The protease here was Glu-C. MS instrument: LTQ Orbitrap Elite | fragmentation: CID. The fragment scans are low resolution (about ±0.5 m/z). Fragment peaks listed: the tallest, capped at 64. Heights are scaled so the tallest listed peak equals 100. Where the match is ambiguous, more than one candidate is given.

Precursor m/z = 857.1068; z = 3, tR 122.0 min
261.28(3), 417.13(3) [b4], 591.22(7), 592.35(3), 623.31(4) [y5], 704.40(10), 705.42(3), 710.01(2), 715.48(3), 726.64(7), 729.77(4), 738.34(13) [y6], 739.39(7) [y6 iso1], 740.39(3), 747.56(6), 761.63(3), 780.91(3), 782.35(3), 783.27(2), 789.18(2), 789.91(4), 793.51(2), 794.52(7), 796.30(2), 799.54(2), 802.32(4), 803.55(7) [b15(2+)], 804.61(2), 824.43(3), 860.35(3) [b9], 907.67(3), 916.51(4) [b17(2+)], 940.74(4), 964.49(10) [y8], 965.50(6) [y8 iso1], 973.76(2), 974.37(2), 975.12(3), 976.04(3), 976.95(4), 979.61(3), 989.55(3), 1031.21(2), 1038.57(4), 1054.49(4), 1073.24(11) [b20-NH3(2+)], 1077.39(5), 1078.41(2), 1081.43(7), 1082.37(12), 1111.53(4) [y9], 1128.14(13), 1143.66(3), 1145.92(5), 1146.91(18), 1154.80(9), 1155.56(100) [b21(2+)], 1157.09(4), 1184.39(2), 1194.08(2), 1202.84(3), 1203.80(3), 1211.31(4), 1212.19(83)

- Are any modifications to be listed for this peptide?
  Negative.

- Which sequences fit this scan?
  {"SDLTSDAGLKQLNDFLLDKSFIE": 0.99}

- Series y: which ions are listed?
  y5, y6, y8 and y9.